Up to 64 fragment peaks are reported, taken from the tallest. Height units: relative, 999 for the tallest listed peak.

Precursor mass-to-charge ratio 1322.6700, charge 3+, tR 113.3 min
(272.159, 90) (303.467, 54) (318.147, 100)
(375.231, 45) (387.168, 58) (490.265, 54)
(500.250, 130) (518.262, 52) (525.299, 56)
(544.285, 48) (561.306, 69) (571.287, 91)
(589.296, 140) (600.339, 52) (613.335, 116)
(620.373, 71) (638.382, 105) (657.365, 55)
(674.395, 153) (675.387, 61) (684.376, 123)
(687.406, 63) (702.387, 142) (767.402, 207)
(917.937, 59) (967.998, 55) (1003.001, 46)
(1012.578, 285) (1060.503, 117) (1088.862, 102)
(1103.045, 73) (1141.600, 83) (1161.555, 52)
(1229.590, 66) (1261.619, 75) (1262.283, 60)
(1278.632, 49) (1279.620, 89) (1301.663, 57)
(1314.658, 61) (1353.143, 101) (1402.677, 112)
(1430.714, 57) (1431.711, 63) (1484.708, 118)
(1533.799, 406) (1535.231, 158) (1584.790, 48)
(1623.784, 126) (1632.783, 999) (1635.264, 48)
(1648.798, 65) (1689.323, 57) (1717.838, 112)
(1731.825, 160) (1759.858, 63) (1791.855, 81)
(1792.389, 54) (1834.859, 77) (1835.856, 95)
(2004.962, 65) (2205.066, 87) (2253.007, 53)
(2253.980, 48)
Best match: LASLM[Oxidation]GLPVTYVFTHDSIAVGEDGPTHEPVEQLASLR
Confidence: fairly high
PTMs: oxidation on M5
Theoretical neutral mass: 3964.9881 Da
Mass error: +0.0 ppm
Share of listed intensity explained: 62%
Measured neutral mass: 3964.988 Da
Residues whose order the peaks leave open: L1-S3, L4-M5, P8-Y11, T14-D16, S17-I18, A19-V20, G21-E22, G24-H27, P29-E31, Q32-A34, S35-R37
Peak identities:
m/z 1632.783: y(30)++
m/z 1533.799: y(14)
m/z 1012.578: y(9)
m/z 767.402: y(14)++
m/z 702.387: b(7)
m/z 589.296: b(6)
m/z 1623.784: y(30)-H2O++
m/z 684.376: b(7)-H2O
m/z 1717.838: y(32)++
m/z 1402.677: y(26)++
m/z 638.382: b(7)-CH4SO
m/z 1353.143: y(25)++
m/z 1835.856: y(17) isotope
m/z 571.287: b(6)-H2O
m/z 272.159: b(3)
m/z 1279.620: y(24)++
m/z 2205.066: y(21)
m/z 1141.600: y(10)
m/z 1834.859: y(17)
m/z 1261.619: y(11)-NH3
m/z 1103.045: y(21)++
m/z 1648.798: y(15)
m/z 2004.962: y(19)
m/z 1759.858: y(16)-H2O
m/z 687.406: y(6)
m/z 917.937: y(17)++
m/z 1689.323: y(31)++
m/z 525.299: b(6)-CH4SO
m/z 1003.001: y(19)++
m/z 375.231: y(3)

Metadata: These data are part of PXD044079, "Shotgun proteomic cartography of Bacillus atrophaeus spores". Organism: Bacillus atrophaeus ATCC 9372. Sample conditions: strain: ATCC 9372; material: spores; extract: SDS-PAGE single band, trypsin digest. Digest: trypsin. The experiment used Q Exactive HF as its mass spectrometer.